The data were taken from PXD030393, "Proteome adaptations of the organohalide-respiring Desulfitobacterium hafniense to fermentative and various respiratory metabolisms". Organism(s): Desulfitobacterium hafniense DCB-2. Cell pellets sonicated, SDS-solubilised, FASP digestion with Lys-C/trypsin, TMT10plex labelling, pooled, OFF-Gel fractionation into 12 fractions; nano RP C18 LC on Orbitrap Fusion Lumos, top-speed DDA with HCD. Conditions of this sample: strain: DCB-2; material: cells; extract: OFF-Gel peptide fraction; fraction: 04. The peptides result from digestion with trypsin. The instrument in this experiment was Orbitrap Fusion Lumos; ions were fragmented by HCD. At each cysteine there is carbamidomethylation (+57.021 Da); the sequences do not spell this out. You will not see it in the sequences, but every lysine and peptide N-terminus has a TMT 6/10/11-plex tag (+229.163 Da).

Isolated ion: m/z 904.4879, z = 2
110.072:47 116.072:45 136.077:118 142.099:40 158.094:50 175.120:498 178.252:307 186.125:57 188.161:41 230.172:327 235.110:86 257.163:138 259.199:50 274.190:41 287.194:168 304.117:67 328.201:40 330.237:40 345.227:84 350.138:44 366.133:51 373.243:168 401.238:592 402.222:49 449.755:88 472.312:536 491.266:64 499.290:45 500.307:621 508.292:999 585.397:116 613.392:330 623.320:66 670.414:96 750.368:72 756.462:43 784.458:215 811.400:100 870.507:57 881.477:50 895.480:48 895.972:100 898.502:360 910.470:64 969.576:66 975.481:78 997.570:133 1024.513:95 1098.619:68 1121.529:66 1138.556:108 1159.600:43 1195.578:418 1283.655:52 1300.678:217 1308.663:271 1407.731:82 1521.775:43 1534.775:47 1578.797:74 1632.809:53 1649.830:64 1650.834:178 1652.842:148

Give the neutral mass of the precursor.
1806.961 Da. Working: subtract the proton mass 1.00728 from the m/z, then multiply by 2.

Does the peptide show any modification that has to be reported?
No reportable modification.

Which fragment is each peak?
175.12 is y1, 274.19 is y2, 345.23 is y3, 508.29 is y4, 623.32 is y5, 811.40 is y7, 910.47 is y8, 1024.51 is y9, 1138.56 is y10, 1195.58 is y11, 1308.66 is y12, 1407.73 is y13, 1521.78 is y14, 287.19 is b1, 401.24 is b2, 500.31 is b3, 613.39 is b4, 670.41 is b5, 784.46 is b6, 898.50 is b7, 997.57 is b8, 1098.62 is b9, 1300.68 is b11, 1534.78 is b13, 158.09 is y1-NH3, 257.16 is y2-NH3, 328.20 is y3-NH3, 491.27 is y4-NH3, 1121.53 is y10-NH3, 881.48 is b7-NH3, 1283.66 is b11-NH3, 259.20 is a1, 373.24 is a2, 472.31 is a3, 585.40 is a4, 756.46 is a6, 870.51 is a7, 969.58 is a8, 895.48 is parent-H2O 2+, 895.97 is parent-NH3 2+, 235.11 is internal YA, 304.12 is internal TSD, 350.14 is internal DYA, 366.13 is internal SDY, 136.08 is imm Y, 230.17 is whole tag

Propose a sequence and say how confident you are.
GNVIGNNVTSDYAVR
Est. probability: 99%

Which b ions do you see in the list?
b1, b2, b3, b4, b5, b6, b7, b8, b9, b11 and b13.

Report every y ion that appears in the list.
y1, y2, y3, y4, y5, y7, y8, y9, y10, y11, y12, y13 and y14.

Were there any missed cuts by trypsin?
Zero.

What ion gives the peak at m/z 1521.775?
The peak at m/z 1521.775 is the ion y14, which here means the last 14 residues (NVIGNNVTSDYAVR), charge 1+.